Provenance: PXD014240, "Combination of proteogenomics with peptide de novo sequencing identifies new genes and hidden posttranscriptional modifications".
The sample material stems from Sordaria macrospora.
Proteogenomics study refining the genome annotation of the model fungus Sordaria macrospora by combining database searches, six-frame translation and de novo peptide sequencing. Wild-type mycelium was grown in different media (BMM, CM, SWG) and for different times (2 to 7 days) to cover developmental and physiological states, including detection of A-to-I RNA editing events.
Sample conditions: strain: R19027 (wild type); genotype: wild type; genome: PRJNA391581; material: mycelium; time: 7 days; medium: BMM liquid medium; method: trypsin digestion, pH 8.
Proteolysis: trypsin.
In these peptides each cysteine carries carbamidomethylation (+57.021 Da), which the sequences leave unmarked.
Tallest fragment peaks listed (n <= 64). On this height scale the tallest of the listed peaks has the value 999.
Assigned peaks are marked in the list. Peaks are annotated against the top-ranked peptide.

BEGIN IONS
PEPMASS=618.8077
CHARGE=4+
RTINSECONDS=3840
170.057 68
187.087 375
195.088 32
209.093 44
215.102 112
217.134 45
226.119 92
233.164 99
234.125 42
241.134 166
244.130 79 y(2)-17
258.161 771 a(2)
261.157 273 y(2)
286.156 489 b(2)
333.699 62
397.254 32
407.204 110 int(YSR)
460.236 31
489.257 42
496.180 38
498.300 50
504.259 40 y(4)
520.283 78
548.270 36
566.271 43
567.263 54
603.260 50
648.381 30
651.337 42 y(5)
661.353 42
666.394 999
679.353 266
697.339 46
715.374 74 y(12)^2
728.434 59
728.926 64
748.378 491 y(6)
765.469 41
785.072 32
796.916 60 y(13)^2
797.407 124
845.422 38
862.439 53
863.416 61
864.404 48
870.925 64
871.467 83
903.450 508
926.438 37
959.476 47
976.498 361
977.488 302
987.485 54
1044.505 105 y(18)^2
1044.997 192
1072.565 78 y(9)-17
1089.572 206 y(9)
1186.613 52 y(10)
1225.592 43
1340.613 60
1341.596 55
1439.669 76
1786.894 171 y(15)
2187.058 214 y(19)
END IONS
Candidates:
* VWVDADGHYSRPEVLPFGWNK [0.99]
Explained intensity: 38%; Backbone bonds with an ion: 11 of 20; Protein's organism: Sordaria macrospora; Neutral mass: 2471.202 Da
Probable co-eluting peptide: EWLHLPAEIVPATHIK [z=3] - y(3) 397.254, y(4) 498.300, b(4) 566.271, y(6) 666.394, b(5) 679.353